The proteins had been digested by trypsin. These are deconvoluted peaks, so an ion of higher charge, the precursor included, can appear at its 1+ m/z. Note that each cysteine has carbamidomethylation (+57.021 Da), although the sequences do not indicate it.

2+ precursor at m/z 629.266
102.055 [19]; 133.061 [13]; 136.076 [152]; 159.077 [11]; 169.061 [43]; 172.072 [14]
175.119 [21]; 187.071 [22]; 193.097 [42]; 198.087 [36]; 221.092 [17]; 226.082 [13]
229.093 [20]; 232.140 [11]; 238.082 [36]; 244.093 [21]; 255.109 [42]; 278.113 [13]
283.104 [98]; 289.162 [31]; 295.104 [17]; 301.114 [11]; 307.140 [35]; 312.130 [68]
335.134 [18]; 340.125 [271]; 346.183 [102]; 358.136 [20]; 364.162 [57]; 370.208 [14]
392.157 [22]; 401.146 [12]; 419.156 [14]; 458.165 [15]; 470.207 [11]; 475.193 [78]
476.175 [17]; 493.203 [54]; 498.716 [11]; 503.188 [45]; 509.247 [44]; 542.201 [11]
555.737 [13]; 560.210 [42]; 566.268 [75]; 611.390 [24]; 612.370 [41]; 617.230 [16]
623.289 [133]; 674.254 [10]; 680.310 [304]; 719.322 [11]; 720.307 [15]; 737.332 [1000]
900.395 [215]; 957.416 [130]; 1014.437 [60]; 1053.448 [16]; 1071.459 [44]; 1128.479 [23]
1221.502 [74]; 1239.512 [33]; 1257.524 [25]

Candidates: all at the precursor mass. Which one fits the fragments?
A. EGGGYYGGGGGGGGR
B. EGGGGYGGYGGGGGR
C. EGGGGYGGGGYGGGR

Choice C, EGGGGYGGGGYGGGR.

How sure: 0.99
Explained peaks: 102.055 a1, 136.076 immonium Y, 159.077 a2, 169.061 b2-H2O, 172.072 internal GGG, 175.119 y1, 187.071 b2, 193.097 internal GY-CO, 221.092 internal GY, 226.082 b3-H2O, 229.093 internal GGGG, 232.140 y2, 244.093 b3, 278.113 internal GGY, 283.104 b4-H2O, 289.162 y3, 301.114 b4, 335.134 internal GGGY, 340.125 b5-H2O, 346.183 y4, 358.136 b5, 503.188 b6-H2O, 509.247 y5, 560.210 b7-H2O, 566.268 y6, 617.230 b8-H2O, 623.289 y7, 674.254 b9-H2O, 680.310 y8, 720.307 y9-NH3, 737.332 y9, 900.395 y10, 957.416 y11, 1014.437 y12, 1071.459 y13, 1128.479 y14, 1257.524 p